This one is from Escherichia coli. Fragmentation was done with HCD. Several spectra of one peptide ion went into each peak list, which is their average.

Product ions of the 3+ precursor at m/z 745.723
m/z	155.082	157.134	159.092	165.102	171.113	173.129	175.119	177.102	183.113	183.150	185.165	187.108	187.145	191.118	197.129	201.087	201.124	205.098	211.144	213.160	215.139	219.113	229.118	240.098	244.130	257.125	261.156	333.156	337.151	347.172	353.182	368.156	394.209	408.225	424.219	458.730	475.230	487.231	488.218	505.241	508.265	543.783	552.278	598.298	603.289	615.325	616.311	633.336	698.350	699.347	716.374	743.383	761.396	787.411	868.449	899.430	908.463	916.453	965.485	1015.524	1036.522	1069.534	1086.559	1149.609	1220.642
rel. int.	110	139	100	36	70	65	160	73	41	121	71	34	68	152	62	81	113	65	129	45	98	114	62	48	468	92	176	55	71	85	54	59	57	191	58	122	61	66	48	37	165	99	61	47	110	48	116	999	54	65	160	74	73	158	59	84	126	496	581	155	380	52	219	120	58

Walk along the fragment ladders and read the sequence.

The neutral mass is 2234.147 Da for the 3+ precursor at m/z 745.723.

y series, C-terminal residue first, counted from water plus a proton (19.018):
y2 261.156: +242.138 = a gap that could be E + L/I, or K + N
y3 408.225: +147.069 = F
y5 633.336: +225.111 = a gap that could be P + Q
y6 761.396: +128.060 = Q
y7 908.463: +147.067 = F
y8 965.485: +57.022 = G
y9 1036.522: +71.037 = A
y10 1149.609: +113.087 = L/I
y11 1220.642: +71.033 = A
Difference between MH+ and the last y ion: 1014.51 = a gap of unknown composition

b-ion ladder, read starting at the N-terminus, from a single proton (1.007):
b2 219.113: +218.106 = a gap that could be A + F
b3 347.172: +128.059 = Q
b4 475.230: +128.058 = Q
b5 603.289: +128.059 = Q
b6 716.374: +113.085 = L/I
b7 787.411: +71.037 = A
b8 916.453: +129.042 = E
b9 1015.524: +99.071 = V
b10 1086.559: +71.035 = A

Together the steps give [218.106]QQQLAEVALAGFQ[225.111]F[242.138], with each open stretch written as its mass. L stands for leucine or isoleucine, which have the same mass.

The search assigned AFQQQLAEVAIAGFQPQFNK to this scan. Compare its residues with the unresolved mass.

218.106: AF, 218.106 by calculation
225.111: PQ, 225.111 by calculation
242.138: NK, 242.138 by calculation
Peptide mass: 2234.148 Da (calculated).

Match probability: 99%
Ion assignments: {"y5": 633.336, "y8": 965.485, "b8": 916.453, "y2-NH3": 244.130, "y9": 1036.522, "b10": 1086.559, "y3": 408.225, "y2": 261.156, "b6": 716.374, "b7": 787.411, "b9": 1015.524, "a2": 191.118, "y7": 908.463, "y10": 1149.609, "y5-NH3": 616.311, "b2": 219.113, "int EV-CO": 201.124, "b5": 603.289, "int QQ": 257.125, "b3": 347.172, "b8-NH3": 899.430, "int AE": 201.087, "y6": 761.396, "int GF-CO": 177.102, "int VA": 171.113, "int PQFN": 487.231, "int GF": 205.098, "b6-NH3": 699.347, "int EV": 229.118, "b4": 475.230, "y11": 1220.642, "int GFQ": 333.156, "b10-NH3": 1069.534}